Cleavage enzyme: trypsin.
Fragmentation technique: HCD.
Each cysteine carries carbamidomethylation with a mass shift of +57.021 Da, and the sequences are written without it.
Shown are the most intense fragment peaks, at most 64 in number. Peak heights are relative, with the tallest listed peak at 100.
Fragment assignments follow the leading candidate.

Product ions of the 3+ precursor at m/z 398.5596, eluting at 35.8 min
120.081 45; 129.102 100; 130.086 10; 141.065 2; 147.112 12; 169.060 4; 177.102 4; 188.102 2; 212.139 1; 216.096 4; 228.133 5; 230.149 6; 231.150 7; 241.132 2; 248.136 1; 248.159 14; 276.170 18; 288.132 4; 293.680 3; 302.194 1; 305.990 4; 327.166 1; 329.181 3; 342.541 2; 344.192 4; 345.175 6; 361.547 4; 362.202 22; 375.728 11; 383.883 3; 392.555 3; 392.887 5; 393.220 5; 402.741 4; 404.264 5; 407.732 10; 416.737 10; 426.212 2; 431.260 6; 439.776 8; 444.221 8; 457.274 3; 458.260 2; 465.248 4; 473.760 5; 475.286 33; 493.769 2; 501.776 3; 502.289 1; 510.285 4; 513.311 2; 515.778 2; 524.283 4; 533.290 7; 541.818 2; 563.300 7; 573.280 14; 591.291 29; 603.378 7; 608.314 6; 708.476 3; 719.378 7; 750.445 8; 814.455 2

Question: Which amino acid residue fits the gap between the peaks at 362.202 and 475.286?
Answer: gap=113.084; residue=leucine or isoleucine (L/I); residue mass=113.084

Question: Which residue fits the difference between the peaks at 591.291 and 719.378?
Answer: Observed difference: 128.087. Matching residue: lysine (K). Residue mass: 128.095.

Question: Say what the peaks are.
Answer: F immonium at 120.081, y_1-H2O at 129.102, y_1-NH3 at 130.086, a_2 at 141.065, y_1 at 147.112, b_2 at 169.060, internal NT-CO at 188.102, internal NT at 216.096, internal LN at 228.133, y_2-H2O at 230.149, y_2 at 248.159, internal FK at 276.170, a_3 at 288.132, y_5-NH3++ at 293.680, y_5++ at 302.194, internal LNT at 329.181, y_8+++ at 342.541, y_3-H2O at 344.192, y_3-NH3 at 345.175, y_9+++ at 361.547, y_3 at 362.202, y_6++ at 375.728, p-H2O+++ at 392.555, p-NH3+++ at 392.887, p-NH3+++ isotope at 393.220, internal KFK at 404.264, b_7-H2O++ at 407.732, b_7++ at 416.737, b_4-H2O at 426.212, y_7-NH3++ at 431.260, y_7++ at 439.776, b_4 at 444.221, y_4-H2O at 457.274, y_4-NH3 at 458.260, b_8-NH3++ at 465.248, b_8++ at 473.760, y_4 at 475.286, y_8++ at 513.311, b_9++ at 524.283, y_9++ at 541.818, a_5 at 563.300, b_5-H2O at 573.280, b_5 at 591.291, y_5 at 603.378, b_6 at 719.378, y_6 at 750.445, b_7-H2O at 814.455

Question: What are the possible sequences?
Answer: [-17.0265]-QGFKFKLNTK
Est. probability: 99%
Other candidates: none close